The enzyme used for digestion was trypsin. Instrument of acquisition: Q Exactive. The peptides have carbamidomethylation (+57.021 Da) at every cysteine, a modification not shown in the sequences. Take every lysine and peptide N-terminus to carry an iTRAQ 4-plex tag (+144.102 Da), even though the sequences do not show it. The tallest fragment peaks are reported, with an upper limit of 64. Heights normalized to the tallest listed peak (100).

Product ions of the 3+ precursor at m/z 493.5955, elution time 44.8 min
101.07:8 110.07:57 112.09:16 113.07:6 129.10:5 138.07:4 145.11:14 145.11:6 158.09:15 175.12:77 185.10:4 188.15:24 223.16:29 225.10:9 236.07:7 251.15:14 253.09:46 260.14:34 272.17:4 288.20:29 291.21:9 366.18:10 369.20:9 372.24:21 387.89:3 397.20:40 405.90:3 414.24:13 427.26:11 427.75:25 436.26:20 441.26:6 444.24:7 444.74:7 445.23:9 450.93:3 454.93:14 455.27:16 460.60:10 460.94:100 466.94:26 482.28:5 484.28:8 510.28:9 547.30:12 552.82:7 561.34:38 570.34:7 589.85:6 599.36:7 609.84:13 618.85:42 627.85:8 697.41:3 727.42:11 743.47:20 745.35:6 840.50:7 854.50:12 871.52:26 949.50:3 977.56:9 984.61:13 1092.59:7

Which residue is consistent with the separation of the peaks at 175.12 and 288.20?
They sit 113.08 apart, and that matches leucine or isoleucine (L/I) (residue mass 113.08).

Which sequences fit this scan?
- DHIQGKGS[Phospho]IR (confidence 99%)

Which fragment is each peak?
imm. Q: 101.07
imm. H: 110.07
imm. R-NH3: 112.09
cleaved tag: 145.11
y_1-NH3+: 158.09
y_1+: 175.12
internal HI-CO: 223.16
internal HI: 251.15
b_1+: 260.14
y_2+: 288.20
a_2+: 369.20
y_6-H3PO4++: 372.24
b_2+: 397.20
y_4-H3PO4+: 414.24
y_7-H3PO4++: 436.26
precursor-H3PO4+++: 460.94
a_3+: 482.28
b_6++: 484.28
b_3+: 510.28
b_8-H3PO4++: 547.30
y_9-H3PO4++: 561.34
y_6-H3PO4+: 743.47
y_7-H3PO4+: 871.52
y_8-H3PO4+: 984.61

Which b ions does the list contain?
b1, b2, b3 and b6.